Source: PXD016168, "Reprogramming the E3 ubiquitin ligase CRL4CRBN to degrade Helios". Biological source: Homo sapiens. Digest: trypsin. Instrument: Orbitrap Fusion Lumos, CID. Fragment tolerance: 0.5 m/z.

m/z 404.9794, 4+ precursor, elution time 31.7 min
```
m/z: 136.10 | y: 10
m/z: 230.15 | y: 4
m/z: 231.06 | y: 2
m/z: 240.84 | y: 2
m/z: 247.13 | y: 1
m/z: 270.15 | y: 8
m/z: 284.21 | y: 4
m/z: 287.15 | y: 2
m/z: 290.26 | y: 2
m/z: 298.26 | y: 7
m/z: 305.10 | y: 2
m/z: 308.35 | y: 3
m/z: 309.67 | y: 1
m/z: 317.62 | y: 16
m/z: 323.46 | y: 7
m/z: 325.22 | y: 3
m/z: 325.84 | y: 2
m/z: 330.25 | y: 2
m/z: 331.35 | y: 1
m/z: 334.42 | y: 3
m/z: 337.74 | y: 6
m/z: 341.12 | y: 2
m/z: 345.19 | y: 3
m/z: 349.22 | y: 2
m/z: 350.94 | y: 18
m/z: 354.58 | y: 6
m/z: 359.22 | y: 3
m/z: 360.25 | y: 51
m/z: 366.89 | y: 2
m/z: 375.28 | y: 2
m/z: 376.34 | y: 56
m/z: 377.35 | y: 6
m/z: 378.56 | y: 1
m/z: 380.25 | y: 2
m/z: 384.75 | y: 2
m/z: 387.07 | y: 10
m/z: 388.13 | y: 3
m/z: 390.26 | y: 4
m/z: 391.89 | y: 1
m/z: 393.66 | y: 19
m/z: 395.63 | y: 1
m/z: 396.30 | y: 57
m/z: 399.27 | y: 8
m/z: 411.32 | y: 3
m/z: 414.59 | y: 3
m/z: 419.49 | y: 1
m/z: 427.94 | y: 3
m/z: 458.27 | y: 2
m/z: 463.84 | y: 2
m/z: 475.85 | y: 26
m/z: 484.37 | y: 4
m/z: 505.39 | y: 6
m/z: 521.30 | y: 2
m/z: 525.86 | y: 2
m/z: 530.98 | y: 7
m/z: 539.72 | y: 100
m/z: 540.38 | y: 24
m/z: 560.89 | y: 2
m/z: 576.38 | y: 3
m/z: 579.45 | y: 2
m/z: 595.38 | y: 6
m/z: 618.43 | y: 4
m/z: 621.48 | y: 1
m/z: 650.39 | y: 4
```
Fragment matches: Imm-Y at 136.10, y2 2+ at 270.15, b6 3+ at 317.62, b4 2+ at 337.74, b7 3+ at 360.25, y1 at 376.34, y1 isotope at 377.35, b5 2+ at 411.32, b6 2+ at 475.85, b7 2+ at 539.72
Candidate sequences:
1. (tmt)-LHGHFEQYK(tmt), probability 95%
Formula: C70[13C]8H115N17[15N]2O18; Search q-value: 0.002; Protein: TBC1 domain family member 2B (TBC1D2B, Q9UPU7); Residues: 813-821; Order not fixed by the main ion series: L1-H4